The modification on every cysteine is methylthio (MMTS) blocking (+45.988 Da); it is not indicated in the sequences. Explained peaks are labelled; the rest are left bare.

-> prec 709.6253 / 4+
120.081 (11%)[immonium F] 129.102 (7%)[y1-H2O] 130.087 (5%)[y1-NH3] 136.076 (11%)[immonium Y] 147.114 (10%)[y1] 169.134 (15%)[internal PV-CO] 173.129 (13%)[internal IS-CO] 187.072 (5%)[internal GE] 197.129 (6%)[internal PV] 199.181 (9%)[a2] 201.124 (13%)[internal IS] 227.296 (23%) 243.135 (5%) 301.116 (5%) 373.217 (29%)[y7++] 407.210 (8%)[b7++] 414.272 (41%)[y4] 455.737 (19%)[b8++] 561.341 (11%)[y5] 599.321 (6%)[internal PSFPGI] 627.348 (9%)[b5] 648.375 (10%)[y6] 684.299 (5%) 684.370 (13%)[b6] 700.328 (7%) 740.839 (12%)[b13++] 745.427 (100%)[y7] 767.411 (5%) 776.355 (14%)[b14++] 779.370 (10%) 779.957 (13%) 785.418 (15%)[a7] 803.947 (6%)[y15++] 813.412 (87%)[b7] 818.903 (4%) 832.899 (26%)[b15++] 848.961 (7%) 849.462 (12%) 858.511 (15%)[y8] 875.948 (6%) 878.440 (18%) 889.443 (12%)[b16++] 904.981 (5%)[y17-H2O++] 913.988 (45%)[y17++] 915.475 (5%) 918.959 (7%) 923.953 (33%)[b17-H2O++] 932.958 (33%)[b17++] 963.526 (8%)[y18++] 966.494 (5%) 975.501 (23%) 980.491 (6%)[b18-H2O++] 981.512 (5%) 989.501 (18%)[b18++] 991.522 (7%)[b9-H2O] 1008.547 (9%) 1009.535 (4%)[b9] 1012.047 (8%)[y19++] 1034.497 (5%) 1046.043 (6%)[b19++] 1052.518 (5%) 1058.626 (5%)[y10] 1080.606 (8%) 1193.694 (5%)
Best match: ILREDGEPVGYNDALISILPSFPGIK and a sodium ion in place of a proton (+21.982 Da), position not fixed by the fragments
Estimated probability: 90%
Runners-up: none found
Observed mass: 2834.472 Da

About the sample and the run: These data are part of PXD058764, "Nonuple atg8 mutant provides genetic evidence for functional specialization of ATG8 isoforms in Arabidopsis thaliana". The origin of the sample is Arabidopsis thaliana. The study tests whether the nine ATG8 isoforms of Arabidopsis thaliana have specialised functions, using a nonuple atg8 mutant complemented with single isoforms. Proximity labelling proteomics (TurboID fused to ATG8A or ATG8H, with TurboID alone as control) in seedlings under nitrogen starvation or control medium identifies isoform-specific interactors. Sample details: strain: Col-0; material: seedlings, 7-day-old; extract: streptavidin pull-down of biotinylated proteins, on-bead trypsin digest. The digesting enzyme was trypsin. How were the spectra acquired? On Orbitrap Exploris 480, using HCD.